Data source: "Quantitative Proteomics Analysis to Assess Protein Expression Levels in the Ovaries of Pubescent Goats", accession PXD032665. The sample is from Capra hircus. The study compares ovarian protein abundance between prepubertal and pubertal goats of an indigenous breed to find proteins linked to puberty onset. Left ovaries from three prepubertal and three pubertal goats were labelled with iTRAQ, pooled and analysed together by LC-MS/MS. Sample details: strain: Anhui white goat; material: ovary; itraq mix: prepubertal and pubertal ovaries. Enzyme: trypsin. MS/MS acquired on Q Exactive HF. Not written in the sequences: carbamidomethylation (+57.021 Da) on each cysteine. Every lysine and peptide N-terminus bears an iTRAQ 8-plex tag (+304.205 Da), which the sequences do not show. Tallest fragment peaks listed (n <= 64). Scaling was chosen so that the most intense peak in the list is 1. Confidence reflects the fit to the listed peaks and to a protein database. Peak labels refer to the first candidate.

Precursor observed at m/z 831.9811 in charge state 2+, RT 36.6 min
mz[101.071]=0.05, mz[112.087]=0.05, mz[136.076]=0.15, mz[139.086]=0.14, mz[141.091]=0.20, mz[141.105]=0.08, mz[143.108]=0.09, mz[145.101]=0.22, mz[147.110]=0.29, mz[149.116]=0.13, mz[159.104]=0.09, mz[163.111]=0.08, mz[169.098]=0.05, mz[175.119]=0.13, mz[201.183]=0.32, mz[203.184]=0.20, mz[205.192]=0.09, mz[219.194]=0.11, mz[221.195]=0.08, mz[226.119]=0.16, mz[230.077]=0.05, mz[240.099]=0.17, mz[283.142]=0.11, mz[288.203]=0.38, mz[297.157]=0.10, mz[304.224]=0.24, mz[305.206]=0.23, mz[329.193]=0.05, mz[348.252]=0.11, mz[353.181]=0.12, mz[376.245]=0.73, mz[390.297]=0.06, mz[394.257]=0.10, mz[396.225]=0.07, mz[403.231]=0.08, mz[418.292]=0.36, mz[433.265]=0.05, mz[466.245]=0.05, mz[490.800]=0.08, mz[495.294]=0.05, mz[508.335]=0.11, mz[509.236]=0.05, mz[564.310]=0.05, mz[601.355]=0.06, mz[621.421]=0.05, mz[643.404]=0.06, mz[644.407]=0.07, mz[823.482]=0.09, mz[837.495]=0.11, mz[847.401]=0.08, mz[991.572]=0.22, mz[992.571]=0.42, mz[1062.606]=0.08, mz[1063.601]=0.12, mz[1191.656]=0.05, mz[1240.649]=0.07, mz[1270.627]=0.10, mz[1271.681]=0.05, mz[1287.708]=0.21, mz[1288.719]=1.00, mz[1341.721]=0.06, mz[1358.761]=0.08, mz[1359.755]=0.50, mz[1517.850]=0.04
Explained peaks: 175.12 is y1, 329.19 is y3, 823.48 is y8, 991.57 is y10, 1062.61 is y11, 1287.71 is y13, 376.25 is b1, 601.36 is b3, 348.25 is a1, 101.07 is imm(Q), 112.09 is imm(R-NH3)
Potential peptides: {"APQAPAPANLVGPR": "90%"}
Elemental formula: C67[13C]7H123N22[15N]O20
Mass error: -2.6 ppm
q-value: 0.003
Measured neutral mass: 1661.948 Da
Stretches of unproven order: P2-Q3, P5-A6, P7-V11, G12-P13